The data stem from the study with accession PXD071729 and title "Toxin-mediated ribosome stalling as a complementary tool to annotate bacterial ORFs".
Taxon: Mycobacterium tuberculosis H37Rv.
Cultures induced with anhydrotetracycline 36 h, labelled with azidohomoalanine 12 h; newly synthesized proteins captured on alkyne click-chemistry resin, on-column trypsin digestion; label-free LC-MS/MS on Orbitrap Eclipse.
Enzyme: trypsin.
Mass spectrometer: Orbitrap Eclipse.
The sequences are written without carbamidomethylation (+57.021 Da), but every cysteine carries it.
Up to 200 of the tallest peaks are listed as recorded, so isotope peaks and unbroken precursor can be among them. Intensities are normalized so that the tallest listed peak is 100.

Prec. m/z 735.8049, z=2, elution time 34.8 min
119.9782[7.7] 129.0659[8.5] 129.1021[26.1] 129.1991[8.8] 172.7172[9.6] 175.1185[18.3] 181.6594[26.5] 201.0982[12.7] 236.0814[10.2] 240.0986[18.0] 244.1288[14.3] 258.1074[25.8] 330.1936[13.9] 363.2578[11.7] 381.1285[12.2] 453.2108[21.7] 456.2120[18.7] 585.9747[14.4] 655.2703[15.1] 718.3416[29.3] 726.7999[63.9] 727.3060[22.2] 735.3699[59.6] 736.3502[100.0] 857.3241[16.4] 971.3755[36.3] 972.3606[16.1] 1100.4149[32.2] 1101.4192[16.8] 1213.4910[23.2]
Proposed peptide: QEIENSDSDYDR
Certainty: confident, 99%
PTMs: none | Formula: C58H87N17O28 | Theoretical neutral mass: 1469.5906 Da | Mass error: +3.1 ppm | Share of listed intensity explained: 44% | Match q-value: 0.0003 | Source protein: Chaperonin GroEL 2 (groEL2, P9WPE7) | Taxon: Mycobacterium tuberculosis | Residues the ladder does not order: Q1-E2, S6-D7, S8-D9, Y10-D11
Peak assignments: 175.1185 = y1, 240.0986 = b2-H2O, 258.1074 = b2, 453.2108 = y3, 655.2703 = y5, 726.7999 = p-H2O(2+), 727.3060 = p-H2O(2+) iso1, 857.3241 = y7, 971.3755 = y8, 1100.4149 = y9, 1101.4192 = y9 iso1, 1213.4910 = y10